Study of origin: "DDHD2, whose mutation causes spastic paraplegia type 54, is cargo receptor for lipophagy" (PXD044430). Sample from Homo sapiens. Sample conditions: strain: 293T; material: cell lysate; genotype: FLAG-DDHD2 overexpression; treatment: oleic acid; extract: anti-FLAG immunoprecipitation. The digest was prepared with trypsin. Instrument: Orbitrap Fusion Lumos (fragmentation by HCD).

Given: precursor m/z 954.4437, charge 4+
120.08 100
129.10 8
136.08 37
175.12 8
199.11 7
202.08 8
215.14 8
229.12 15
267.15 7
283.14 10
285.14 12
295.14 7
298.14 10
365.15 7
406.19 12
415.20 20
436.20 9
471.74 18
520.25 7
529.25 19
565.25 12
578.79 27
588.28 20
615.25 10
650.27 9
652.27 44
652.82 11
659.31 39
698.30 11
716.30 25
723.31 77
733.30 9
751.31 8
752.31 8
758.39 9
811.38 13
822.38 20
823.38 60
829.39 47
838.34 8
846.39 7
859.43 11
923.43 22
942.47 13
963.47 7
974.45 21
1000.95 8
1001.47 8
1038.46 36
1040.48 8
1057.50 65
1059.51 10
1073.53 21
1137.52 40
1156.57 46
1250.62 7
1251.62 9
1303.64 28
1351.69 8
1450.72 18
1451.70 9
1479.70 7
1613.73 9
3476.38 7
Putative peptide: HFTNDTILDVFFYNSPTYC(cam)QTIVDTVASEM(ox)NR - 0.99
Modifications: carbamidomethylation on C19 and oxidation on M30; Chemical formula: C168H248N42O56S2; Theoretical neutral mass: 3813.7291 Da; Precursor mass error: +4.4 ppm; Backbone bonds with an ion: 21 of 31; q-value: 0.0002; Observed mass: 3813.746 Da
Assigned peaks:
ion	m/z
y(1)	175.12
y(3)	436.20
y(4)	565.25
y(5)	652.27
y(6)	723.31
y(7)	822.38
y(8)	923.43
y(9)	1038.46
y(10)	1137.52
y(11)	1250.62
y(13)	1479.70
y(17) 2+	1000.95
b(2)	285.14
b(5)	615.25
b(6)	716.30
b(7)	829.39
b(7) 2+	415.20
b(8)	942.47
b(8) 2+	471.74
b(9)	1057.50
b(9) 2+	529.25
b(10)	1156.57
b(10) 2+	578.79
b(11)	1303.64
b(12)	1450.72
y(5)-CH4SO	588.28
y(6)-CH4SO	659.31
y(7)-CH4SO	758.39
y(8)-CH4SO	859.43
y(9)-CH4SO	974.45
y(10)-CH4SO	1073.53
b(6)-H2O	698.30
b(7)-H2O	811.38
b(7)-H2O 2+	406.19
b(9)-NH3	1040.48
b(9)-H2O 2+	520.25
internal-PT	199.11
internal-NS	202.08
internal-TI	215.14
internal-LD	229.12
internal-FF-CO	267.15
internal-FF	295.14
internal-YNS	365.15
internal-PTYC(cam)Q	650.27
internal-PTYC(cam)QT	751.31
immonium F	120.08
immonium Y	136.08
y(11) isotope	1251.62